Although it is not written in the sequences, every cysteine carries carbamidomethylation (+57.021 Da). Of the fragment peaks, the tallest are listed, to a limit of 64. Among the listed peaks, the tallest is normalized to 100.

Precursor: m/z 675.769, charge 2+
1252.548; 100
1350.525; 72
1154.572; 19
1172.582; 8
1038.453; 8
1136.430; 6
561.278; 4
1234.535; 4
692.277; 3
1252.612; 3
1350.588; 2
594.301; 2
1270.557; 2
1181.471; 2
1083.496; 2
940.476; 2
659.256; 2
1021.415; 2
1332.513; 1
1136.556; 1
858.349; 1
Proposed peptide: VDGPRS(+79.97)PS(+79.97)YGR (prob. 0.90)
Calculated mass: 1349.5166 Da
Share of listed intensity explained: 40%
Bonds covered: 2 of 10
Source protein: Serine/arginine-rich splicing factor 1 (SRSF1, Q07955)
Species: Homo sapiens
Order taken from the database: V1-D2, G3-S6, P7-R11
Fragment matches: 659.256 = y5, 1136.430 = y9, 692.277 = b6, 561.278 = y5-98, 1038.453 = y9-98, 594.301 = b6-98, 858.349 = b8-98, 1021.415 = b9-98, 1350.525 = prec

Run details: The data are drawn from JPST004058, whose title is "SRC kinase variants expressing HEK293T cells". The sample material stems from Homo sapiens. Sample conditions: strain: HEK293T; material: cell lysate; extract: TiO2 phosphopeptide enrichment; genotype: GFP only (control). Digestion enzyme: trypsin.